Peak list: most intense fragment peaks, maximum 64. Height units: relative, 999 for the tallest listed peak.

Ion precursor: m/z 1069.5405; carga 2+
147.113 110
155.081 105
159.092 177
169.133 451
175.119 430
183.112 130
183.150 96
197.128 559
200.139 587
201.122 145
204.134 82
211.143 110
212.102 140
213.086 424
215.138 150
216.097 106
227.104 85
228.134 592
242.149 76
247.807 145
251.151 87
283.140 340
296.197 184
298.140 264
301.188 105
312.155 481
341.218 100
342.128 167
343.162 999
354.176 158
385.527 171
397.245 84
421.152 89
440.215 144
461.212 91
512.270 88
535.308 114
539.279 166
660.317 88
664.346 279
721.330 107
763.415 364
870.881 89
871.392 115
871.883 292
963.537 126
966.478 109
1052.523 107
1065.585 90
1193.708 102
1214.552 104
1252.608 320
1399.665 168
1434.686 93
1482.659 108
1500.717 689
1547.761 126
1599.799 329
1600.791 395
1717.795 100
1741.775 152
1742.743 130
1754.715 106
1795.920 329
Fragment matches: 147.113 y1+ | 535.308 y5+ | 664.346 y6+ | 763.415 y7+ | 963.537 y9+ | 1252.608 y11+ | 1399.665 y12+ | 1500.717 y13+ | 1599.799 y14+ | 1795.920 y16+ | 228.134 b2+ | 343.162 b3+ | 440.215 b4+ | 539.279 b5+ | 200.139 a2+ | 296.197 int. PVV | 312.155 int. DPV | 397.245 int. PVVT | 1600.791 y14+ isotope
Proposed peptide: [+57.0215]-VADPVVTFC[+57.0215]ETVVETSSLK
Posterior probability: 0.70
Next best: something else 0.30

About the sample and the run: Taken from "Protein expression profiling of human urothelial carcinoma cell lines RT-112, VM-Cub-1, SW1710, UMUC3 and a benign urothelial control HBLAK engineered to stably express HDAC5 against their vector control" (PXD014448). The biological material was derived from Homo sapiens. The study examines how stable lentiviral overexpression of HDAC5 changes the proteome of four urothelial carcinoma cell lines (RT112, VM-Cub-1, SW1710, UM-UC-3), each compared with its vector-only control. A benign immortalized urothelial cell line (HBLAK) with vector only was included as a non-cancerous reference. Conditions of this sample: strain: UM-UC-3; material: cultured cells; genotype: empty vector control; health: urothelial carcinoma; medium: DMEM GlutaMAX with 10% fetal calf serum. Digestion of the proteins employed trypsin. MS2 spectra: HCD, acquired on Q Exactive.